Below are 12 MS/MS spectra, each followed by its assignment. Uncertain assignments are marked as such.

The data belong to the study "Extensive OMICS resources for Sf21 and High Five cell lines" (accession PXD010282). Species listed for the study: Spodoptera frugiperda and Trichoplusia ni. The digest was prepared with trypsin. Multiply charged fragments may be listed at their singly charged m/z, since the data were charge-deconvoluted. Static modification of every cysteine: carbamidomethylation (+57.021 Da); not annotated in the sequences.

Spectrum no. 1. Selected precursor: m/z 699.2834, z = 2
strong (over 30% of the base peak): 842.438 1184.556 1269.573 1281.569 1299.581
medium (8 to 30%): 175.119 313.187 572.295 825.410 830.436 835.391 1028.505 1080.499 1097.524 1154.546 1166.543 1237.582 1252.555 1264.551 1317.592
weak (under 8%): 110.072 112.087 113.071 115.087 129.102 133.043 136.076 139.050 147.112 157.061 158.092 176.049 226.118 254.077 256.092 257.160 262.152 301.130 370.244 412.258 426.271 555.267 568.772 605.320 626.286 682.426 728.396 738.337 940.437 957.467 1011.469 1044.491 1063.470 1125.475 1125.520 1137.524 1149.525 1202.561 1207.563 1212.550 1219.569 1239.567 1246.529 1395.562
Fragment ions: none
Proposed peptides: no peptide assigned

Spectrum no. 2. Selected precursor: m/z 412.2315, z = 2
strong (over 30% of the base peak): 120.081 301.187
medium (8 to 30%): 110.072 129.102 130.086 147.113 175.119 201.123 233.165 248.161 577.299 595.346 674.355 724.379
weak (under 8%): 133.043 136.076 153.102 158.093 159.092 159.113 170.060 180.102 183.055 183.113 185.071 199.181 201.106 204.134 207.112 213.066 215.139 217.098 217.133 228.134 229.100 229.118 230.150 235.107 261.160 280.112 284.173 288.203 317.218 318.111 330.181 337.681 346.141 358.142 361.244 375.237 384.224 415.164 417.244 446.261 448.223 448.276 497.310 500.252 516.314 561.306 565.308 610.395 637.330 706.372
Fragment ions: 147.113 -> y1 +K, 248.161 -> y2 +T, 361.244 -> y3 +L, 448.276 -> y4 +S, 595.346 -> y5 +F, 229.118 -> b2 +VE, 129.102 -> y1-H2O, 130.086 -> y1-NH3, 230.150 -> y2-H2O, 706.372 -> y6-H2O, 201.123 -> a2, 207.112 -> FS-CO internal, 215.139 -> LT internal, 217.098 -> FS-H2O internal, 235.107 -> FS internal, 120.081 -> imm(F)
Proposed peptides: {"VEFSLTK": 0.95}

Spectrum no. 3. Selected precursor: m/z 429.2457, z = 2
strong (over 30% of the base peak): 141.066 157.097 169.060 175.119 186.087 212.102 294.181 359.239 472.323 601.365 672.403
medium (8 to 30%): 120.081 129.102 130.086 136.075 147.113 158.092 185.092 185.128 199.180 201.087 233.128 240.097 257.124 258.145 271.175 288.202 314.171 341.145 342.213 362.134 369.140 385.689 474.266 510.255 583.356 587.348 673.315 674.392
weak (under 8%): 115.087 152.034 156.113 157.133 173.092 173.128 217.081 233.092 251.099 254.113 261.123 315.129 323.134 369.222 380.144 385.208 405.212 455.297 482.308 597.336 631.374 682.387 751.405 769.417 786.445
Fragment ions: 175.119 -> y1 +R, 288.202 -> y2 +L, 359.239 -> y3 +A, 472.323 -> y4 +I, 601.365 -> y5 +E, 672.403 -> y6 +A, 786.445 -> y7 +N, 186.087 -> b2 +AN, 257.124 -> b3 +A, 271.175 -> y2-NH3, 342.213 -> y3-NH3, 455.297 -> y4-NH3, 583.356 -> y5-H2O, 769.417 -> y7-NH3, 169.060 -> b2-NH3, 240.097 -> b3-NH3, 369.140 -> b4-NH3, 158.092 -> a2, 157.133 -> IA-CO internal, 173.092 -> AE-CO internal, 185.128 -> IA internal, 201.087 -> AE internal, 314.171 -> AEI internal, 315.129 -> NAE internal, 385.208 -> AEIA internal
Proposed peptides: {"ANAEIALR": 0.98}

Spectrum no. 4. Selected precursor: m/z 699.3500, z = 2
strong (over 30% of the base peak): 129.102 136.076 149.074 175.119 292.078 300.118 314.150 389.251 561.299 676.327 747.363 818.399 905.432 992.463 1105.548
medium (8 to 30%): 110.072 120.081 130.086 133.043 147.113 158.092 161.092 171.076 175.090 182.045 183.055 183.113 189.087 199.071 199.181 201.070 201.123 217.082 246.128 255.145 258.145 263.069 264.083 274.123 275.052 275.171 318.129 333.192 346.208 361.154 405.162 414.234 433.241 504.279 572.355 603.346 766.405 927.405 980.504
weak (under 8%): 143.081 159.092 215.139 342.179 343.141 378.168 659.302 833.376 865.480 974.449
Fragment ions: none
Proposed peptides: unassigned

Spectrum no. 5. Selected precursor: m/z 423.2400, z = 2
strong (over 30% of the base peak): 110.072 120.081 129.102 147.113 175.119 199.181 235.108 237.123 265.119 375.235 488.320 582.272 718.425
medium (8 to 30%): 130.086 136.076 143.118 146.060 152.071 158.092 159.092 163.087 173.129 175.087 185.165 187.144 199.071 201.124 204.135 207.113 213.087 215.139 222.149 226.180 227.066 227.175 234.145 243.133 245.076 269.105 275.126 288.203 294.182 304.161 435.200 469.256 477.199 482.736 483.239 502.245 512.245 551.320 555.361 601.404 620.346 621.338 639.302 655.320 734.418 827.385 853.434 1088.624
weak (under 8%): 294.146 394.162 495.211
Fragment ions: 175.119 -> y1 +R, 288.203 -> y2 +L, 375.235 -> y3 +S, 488.320 -> y4 +L, 601.404 -> y5 +L, 245.076 -> b2 +ED, 158.092 -> y1-NH3, 227.066 -> b2-H2O
Proposed peptides: {"EDLLSLR": 0.50, "EDLISLR": 0.40, "none of these": 0.10}
The sequence fits with Ile and with Leu.

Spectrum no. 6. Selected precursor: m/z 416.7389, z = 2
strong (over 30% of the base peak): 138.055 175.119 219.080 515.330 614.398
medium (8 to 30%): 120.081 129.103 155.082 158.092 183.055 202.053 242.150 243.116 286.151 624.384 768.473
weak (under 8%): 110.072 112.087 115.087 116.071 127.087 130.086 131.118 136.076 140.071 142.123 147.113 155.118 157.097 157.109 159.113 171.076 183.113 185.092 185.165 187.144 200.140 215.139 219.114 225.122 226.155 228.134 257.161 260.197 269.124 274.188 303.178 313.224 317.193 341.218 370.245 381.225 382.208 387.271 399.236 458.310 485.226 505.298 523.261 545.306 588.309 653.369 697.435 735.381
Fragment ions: 175.119 -> y1 +R, 274.188 -> y2 +V, 387.271 -> y3 +L, 458.310 -> y4 +A, 515.330 -> y5 +G, 614.398 -> y6 +V, 381.225 -> y7²⁺ +M(+15.99), 219.080 -> b2 +AM(+15.99), 157.109 -> y1-H2O, 158.092 -> y1-NH3, 257.161 -> y2-NH3, 370.245 -> y3-NH3, 697.435 -> y7-CH4SO, 155.082 -> b2-CH4SO, 382.208 -> b5-CH4SO, 129.103 -> VG-CO internal, 157.097 -> VG internal, 228.134 -> VGA internal, 242.150 -> GAL internal, 341.218 -> VGAL internal, 112.087 -> imm(R-NH3)
Proposed peptides: {"AM(+15.99)VGALVR": 0.99}

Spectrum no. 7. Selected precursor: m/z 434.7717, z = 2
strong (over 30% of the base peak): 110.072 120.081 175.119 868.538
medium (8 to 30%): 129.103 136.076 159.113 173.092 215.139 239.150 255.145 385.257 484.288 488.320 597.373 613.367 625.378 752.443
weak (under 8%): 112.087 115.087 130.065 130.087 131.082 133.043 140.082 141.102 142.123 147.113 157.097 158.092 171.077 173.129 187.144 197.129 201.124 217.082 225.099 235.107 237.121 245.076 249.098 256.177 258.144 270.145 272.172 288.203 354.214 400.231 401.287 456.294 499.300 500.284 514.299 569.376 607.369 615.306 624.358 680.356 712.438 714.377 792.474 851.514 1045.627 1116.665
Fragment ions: 175.119 -> y1 +R, 272.172 -> y2 +P, 385.257 -> y3 +L, 514.299 -> y4 +E, 613.367 -> y5 +V, 256.177 -> b2 +VR, 484.288 -> b4 +VE, 597.373 -> b5 +L, 158.092 -> y1-NH3, 255.145 -> y2-NH3, 752.443 -> y6-NH3, 239.150 -> b2-NH3, 456.294 -> a4, 569.376 -> a5, 868.538 -> parent, 112.087 -> imm(R-NH3)
Proposed peptides: {"VRVELPR": 0.85, "none of these": 0.15}

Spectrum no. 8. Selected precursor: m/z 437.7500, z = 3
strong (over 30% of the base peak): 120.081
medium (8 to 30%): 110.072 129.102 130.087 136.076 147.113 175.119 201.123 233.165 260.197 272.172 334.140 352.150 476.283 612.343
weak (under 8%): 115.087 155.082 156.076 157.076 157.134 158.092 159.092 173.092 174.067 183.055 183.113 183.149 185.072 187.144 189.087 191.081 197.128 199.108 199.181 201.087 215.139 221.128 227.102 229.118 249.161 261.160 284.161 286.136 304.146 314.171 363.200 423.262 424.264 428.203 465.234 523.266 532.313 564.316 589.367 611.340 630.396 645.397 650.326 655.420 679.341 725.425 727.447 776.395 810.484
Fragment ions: none
Proposed peptides: no peptide assigned

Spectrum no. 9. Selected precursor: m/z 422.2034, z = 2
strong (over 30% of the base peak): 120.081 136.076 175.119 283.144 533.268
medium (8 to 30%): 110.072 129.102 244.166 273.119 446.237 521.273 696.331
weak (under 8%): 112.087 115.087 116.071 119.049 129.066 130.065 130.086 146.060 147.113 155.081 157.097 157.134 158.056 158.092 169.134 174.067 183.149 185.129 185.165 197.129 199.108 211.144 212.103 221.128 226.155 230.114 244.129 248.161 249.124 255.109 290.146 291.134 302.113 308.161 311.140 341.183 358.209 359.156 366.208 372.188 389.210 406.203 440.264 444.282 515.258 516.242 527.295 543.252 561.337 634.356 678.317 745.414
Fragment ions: 175.119 -> y1 +R, 290.146 -> y2 +D, 389.210 -> y3 +V, 446.237 -> y4 +G, 533.268 -> y5 +S, 696.331 -> y6 +Y, 311.140 -> b2 +FY, 158.092 -> y1-NH3, 273.119 -> y2-NH3, 372.188 -> y3-NH3, 515.258 -> y5-H2O, 516.242 -> y5-NH3, 678.317 -> y6-H2O, 283.144 -> a2, 129.102 -> GV-CO internal, 157.097 -> GV internal, 244.129 -> SGV internal, 359.156 -> SGVD internal, 112.087 -> imm(R-NH3), 120.081 -> imm(F), 136.076 -> imm(Y)
Proposed peptides: {"FYSGVDR": 0.95}

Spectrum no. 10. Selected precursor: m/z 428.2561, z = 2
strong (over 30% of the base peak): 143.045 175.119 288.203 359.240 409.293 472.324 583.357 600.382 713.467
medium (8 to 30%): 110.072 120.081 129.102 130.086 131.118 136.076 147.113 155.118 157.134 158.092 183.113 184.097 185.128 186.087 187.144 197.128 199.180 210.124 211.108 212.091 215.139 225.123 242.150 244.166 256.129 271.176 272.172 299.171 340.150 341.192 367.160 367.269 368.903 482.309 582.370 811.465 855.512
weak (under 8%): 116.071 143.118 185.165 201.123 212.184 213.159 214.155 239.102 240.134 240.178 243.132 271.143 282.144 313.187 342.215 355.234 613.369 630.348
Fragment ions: none
Proposed peptides: unidentified

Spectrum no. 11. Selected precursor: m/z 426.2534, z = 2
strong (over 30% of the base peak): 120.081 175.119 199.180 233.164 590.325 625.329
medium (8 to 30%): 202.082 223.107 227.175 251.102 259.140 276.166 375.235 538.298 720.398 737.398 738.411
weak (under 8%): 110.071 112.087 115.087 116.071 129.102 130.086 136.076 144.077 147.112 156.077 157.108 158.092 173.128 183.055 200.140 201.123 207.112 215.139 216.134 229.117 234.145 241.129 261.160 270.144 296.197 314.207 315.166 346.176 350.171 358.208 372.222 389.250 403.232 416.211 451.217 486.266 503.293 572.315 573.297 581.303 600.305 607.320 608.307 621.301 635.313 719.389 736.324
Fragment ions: 175.119 -> y1 +R, 276.166 -> y2 +T, 375.235 -> y3 +V, 538.298 -> y4 +Y, 625.329 -> y5 +S, 738.411 -> y6 +L, 227.175 -> b2 +LL, 314.207 -> b3 +S, 157.108 -> y1-H2O, 158.092 -> y1-NH3, 259.140 -> y2-NH3, 358.208 -> y3-NH3, 607.320 -> y5-H2O, 608.307 -> y5-NH3, 720.398 -> y6-H2O, 296.197 -> b3-H2O, 199.180 -> a2, 173.128 -> LS-CO internal, 201.123 -> LS internal, 223.107 -> SY-CO internal, 251.102 -> SY internal, 350.171 -> SYV internal, 451.217 -> SYVT internal, 112.087 -> imm(R-NH3), 136.076 -> imm(Y)
Proposed peptides: {"LLSYVTR": 0.95}

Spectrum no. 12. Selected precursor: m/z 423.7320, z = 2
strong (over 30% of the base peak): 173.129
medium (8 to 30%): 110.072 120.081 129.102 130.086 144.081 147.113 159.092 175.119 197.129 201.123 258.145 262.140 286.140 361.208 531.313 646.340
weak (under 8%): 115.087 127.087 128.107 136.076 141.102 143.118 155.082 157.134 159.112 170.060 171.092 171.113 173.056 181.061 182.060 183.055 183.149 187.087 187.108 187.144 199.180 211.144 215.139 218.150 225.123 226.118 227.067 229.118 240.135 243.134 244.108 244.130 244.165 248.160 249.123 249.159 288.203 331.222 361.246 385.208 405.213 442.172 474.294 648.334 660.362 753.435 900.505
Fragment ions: 147.113 -> y1 +K, 262.140 -> y2 +D, 361.208 -> y3 +V, 474.294 -> y4 +L, 531.313 -> y5 +G, 646.340 -> y6 +D, 201.123 -> b2 +SL, 129.102 -> y1-H2O, 130.086 -> y1-NH3, 244.130 -> y2-H2O, 173.129 -> a2, 143.118 -> GL-CO internal, 171.113 -> GL internal, 173.056 -> DG internal, 229.118 -> LD internal, 286.140 -> LDG internal, 385.208 -> DGLV internal
Proposed peptides: {"SLDGLVDK": 0.95}